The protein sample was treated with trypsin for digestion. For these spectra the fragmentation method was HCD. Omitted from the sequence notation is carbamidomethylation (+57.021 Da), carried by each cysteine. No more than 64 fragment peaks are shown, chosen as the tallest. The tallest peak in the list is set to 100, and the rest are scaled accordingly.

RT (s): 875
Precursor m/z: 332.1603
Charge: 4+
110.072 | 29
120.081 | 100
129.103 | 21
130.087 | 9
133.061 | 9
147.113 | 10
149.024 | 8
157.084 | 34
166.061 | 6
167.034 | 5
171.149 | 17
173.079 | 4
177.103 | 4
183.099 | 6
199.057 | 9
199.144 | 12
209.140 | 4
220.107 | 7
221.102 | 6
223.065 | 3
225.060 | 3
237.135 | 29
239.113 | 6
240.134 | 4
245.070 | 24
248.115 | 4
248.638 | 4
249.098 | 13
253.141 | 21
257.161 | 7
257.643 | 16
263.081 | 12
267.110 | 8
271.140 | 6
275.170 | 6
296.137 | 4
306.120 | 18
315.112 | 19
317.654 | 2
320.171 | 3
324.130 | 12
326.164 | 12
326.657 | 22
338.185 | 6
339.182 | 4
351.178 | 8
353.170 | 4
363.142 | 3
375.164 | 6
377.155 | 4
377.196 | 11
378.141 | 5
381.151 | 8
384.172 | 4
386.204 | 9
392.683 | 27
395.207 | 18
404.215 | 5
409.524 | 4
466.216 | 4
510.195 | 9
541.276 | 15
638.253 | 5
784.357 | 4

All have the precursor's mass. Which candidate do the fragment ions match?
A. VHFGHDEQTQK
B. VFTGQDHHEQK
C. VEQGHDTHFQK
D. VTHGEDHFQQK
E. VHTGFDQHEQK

E, that is, VHTGFDQHEQK.

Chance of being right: 99%
Assignments:
mz,ion
147.113,y1
275.170,y2
404.215,y3
541.276,y4
271.140,y4²⁺
784.357,y6
392.683,y6²⁺
466.216,y7²⁺
409.524,y10³⁺
237.135,b2
338.185,b3
395.207,b4
129.103,y1-H2O
130.087,y1-NH3
257.161,y2-H2O
386.204,y3-H2O
326.164,y5-H2O²⁺
326.657,y5-NH3²⁺
320.171,b3-H2O
377.196,b4-H2O
384.172,b7-H2O²⁺
209.140,a2
221.102,int HT-H2O
239.113,int HT
249.098,int HE-H2O
267.110,int HE
296.137,int HTG
381.151,int DQH
510.195,int DQHE
110.072,immonium H
120.081,immonium F